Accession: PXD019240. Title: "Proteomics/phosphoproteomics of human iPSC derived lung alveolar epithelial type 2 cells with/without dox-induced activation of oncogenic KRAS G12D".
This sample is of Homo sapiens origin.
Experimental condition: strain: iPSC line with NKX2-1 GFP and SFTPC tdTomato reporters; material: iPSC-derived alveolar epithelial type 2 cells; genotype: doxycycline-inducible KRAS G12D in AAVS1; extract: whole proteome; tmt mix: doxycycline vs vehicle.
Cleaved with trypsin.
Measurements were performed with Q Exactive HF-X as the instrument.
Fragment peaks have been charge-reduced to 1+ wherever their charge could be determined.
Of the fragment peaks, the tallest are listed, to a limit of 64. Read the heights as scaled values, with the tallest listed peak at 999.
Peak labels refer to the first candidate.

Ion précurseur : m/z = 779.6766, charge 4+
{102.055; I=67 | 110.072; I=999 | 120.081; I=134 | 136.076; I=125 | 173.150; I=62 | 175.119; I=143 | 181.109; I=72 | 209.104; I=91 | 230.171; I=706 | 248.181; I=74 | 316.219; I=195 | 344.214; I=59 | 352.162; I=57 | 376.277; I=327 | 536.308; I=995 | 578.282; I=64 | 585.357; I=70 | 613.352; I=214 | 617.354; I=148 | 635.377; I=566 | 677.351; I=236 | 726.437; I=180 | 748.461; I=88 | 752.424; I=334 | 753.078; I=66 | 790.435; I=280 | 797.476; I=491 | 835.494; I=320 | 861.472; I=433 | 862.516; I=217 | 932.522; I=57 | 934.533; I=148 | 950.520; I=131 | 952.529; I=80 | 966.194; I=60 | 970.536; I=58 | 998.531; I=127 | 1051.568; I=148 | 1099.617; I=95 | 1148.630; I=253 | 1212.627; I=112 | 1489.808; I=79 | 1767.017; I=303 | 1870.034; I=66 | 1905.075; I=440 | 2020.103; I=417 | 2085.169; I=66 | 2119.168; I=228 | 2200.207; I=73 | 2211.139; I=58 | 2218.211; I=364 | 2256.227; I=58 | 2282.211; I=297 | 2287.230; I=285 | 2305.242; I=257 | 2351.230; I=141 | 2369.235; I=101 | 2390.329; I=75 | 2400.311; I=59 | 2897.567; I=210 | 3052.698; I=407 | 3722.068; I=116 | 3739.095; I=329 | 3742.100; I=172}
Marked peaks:
y1 +K[TMT6plex] 376.277
y2 +C[Carbamidomethyl] 536.308
y3 +V 635.377
y4 +L 748.461
y5 +S 835.494
y6 +D 950.520
y7 +T 1051.568
y12 1767.017
b1 +[TMT6plex]-N 344.214
b3 +M[Oxidation]S 578.282
b4 +V 677.351
b5 +I 790.435
b6 +A 861.472
b7 +H 998.531
b9 +VD 1212.627
b4-CH4SO 613.352
b5-CH4SO 726.437
b6-CH4SO 797.476
b7-CH4SO 934.533
b9-CH4SO 1148.630
b18-NH3 2351.230
a1 316.219
a7 970.536
internal AH-CO 181.109
internal AH 209.104
internal HVD 352.162
imm(H) 110.072
tag ion 230.171
Match: [TMT6plex]-NM[Oxidation]SVIAHVDHGK[TMT6plex]STLTDSLVC[Carbamidomethyl]K[TMT6plex]
Reliability: very strong
Also possible: -
Elemental formula: C125[13C]12H230N33[15N]3O41S2
Precursor error: -0.0 ppm
Matched intensity: 57%
Bond coverage: 15 of 21
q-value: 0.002
Protein match: Elongation factor 2 (EEF2, P13639)
Position in protein: 21-42
Species: Homo sapiens
Measured neutral mass: 3114.677 Da